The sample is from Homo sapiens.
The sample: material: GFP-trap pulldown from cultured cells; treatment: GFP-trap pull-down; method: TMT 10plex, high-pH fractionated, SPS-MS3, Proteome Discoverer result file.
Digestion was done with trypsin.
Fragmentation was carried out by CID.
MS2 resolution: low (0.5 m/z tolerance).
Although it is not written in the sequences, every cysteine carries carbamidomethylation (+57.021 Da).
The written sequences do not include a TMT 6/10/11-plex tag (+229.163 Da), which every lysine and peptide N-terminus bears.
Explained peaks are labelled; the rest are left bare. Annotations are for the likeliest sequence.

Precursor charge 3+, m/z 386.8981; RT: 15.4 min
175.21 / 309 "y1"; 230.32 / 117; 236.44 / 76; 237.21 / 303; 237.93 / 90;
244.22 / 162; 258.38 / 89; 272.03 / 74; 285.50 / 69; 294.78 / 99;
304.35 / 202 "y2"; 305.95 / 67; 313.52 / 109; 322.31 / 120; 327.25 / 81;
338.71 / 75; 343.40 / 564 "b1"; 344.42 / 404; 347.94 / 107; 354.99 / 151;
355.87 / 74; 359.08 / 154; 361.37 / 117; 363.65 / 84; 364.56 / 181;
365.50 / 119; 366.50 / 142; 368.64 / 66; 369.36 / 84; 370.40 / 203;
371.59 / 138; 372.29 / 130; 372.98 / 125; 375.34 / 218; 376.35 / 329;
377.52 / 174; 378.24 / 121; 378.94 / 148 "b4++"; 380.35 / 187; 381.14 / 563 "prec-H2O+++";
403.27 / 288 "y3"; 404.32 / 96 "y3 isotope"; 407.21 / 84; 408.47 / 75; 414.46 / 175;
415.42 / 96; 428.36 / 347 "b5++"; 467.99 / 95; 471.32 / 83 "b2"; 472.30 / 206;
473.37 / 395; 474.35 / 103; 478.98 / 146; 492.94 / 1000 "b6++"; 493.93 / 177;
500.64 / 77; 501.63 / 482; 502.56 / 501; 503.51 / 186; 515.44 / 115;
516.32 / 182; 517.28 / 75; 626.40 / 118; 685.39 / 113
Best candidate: LQERVER (confidence 0.45); alternatively REQLVER (confidence 0.15)
The fragments do not clearly separate these candidates.
Observed mass: 1157.672 Da